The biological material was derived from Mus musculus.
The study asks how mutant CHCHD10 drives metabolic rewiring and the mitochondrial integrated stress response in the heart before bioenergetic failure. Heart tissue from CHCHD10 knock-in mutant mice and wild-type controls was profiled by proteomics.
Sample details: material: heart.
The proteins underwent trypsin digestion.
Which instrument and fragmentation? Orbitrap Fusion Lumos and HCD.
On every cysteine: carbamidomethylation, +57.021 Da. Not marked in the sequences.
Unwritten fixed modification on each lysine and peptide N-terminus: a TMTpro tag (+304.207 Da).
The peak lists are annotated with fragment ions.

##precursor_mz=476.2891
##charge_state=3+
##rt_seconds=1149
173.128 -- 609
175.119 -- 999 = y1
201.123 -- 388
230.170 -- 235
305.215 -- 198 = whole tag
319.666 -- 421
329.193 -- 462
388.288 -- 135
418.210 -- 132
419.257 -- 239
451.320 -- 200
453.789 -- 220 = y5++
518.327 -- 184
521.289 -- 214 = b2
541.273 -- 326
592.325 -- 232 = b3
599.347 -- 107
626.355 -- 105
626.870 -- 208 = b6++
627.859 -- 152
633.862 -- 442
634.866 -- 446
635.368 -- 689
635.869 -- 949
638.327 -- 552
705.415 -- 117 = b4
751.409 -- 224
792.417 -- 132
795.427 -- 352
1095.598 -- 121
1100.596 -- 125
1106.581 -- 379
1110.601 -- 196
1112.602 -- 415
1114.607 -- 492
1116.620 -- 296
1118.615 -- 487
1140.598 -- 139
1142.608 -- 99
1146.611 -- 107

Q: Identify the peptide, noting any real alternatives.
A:
1. SEALKDR (confidence 85%)

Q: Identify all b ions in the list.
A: b2, b3, b4 and b6.

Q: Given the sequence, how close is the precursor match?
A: Taking 476.2885 as the calculated m/z, the error equals +1.3 ppm.

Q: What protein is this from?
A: Cytoplasmic dynein 1 heavy chain 1 (Dync1h1, Q9JHU4), residues 1403 to 1409; it is shared, with other genes numbering 1.

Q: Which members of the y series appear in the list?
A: y1 and y5.